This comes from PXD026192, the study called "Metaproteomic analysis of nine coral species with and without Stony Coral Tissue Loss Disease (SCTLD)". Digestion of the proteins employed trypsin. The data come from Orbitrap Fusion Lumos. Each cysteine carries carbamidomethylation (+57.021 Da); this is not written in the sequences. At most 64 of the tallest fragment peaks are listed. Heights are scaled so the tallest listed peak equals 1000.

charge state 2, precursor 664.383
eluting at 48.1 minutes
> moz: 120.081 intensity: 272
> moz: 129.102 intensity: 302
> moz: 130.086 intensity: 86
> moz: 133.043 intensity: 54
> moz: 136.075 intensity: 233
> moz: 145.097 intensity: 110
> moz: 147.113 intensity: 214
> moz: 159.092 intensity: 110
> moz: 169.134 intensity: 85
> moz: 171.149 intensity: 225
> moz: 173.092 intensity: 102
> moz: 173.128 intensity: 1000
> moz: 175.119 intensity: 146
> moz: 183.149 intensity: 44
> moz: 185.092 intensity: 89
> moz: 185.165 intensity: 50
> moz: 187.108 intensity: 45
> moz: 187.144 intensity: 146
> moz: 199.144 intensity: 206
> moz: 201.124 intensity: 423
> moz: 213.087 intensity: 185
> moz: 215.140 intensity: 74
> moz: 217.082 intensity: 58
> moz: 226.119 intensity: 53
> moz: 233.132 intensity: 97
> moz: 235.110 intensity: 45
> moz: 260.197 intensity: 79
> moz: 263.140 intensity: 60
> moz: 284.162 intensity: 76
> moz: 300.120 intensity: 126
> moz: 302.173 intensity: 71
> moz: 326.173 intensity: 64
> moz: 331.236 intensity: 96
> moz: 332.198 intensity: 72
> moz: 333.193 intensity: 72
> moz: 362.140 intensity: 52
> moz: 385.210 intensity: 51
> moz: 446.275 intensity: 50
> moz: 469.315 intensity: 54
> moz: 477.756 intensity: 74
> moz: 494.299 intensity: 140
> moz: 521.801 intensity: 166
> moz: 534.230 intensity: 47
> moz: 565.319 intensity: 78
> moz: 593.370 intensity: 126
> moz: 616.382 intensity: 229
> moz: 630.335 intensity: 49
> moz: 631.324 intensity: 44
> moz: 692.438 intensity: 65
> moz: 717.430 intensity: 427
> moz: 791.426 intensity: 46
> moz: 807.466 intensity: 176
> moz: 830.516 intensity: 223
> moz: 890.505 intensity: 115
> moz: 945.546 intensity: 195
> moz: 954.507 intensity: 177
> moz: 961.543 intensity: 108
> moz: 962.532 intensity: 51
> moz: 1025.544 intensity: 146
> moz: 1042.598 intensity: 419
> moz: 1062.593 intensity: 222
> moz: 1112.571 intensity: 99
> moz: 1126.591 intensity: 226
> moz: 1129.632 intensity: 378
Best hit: VVSPDITGLALSR
Posterior probability: 0.99
Intensity explained: 32% | Stretches of unproven order: G8-L9, A10-S12
Interpreted peaks: [(171.15, "a(2)"), (175.12, "y(1)"), (199.14, "b(2)"), (284.16, "internal VSP"), (300.12, "internal SPD"), (326.17, "internal PDI"), (446.28, "y(4)"), (521.80, "y(10)++"), (565.32, "y(11)++"), (616.38, "y(6)"), (717.43, "y(7)"), (830.52, "y(8)"), (945.55, "y(9)"), (1042.60, "y(10)"), (1129.63, "y(11)")]
Probably mixed in: TVTAM[Oxidation]DVVYALK, charge 2, m/z 663.85; its peaks: y(1) 147.11, b(2) 201.12, y(2) 260.20, b(3) 302.17, y(3) 331.24, y(4) 494.30, y(5) 593.37, y(6) 692.44, y(7) 807.47, y(8) 954.51, y(9) 1025.54, y(10) 1126.59